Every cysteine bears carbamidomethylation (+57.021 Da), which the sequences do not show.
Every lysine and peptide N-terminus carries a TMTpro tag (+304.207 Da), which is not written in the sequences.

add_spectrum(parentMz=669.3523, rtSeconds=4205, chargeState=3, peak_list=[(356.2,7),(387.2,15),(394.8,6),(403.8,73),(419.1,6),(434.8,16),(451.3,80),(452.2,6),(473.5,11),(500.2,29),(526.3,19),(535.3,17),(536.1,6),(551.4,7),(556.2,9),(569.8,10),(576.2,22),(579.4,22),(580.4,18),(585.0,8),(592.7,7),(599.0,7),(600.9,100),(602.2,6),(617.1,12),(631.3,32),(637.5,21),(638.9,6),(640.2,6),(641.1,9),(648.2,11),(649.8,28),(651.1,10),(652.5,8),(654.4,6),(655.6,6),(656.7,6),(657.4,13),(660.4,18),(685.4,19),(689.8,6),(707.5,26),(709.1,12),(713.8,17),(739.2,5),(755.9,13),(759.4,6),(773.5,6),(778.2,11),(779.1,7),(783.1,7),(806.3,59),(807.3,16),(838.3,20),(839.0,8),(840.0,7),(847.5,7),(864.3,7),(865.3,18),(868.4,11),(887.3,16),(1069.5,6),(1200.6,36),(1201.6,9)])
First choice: EYSALSNMPEEK
Probability: 99%
Theoretical neutral mass: 2005.0323 Da; Explained intensity: 46%; Organism: Mus musculus
Peak annotations: 403.8 y4^2+; 451.3 y1; 452.2 y1 13C; 526.3 y6^2+ or b7-H2O^2+; 535.3 b7^2+; 569.8 y7^2+; 579.4 b2-H2O; 600.9 b8^2+; 713.8 b10^2+; 806.3 y4; 807.3 y4 13C; 868.4 b5; 1069.5 b7; 1200.6 b8; 1201.6 b8 13C

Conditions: The specimen is from Mus musculus. Experimental condition: material: liver; mixed channels: liver from 8 mouse strains (129S1/SvImJ, A/J, C57BL/6J, CAST/EiJ, NOD/ShiLtJ, NZO/HlLtJ, PWK/PhJ, WSB/EiJ). Proteins were digested with trypsin. MS2 spectra: CID, acquired on Orbitrap Eclipse. Expect fragment mass errors of up to 0.5 m/z.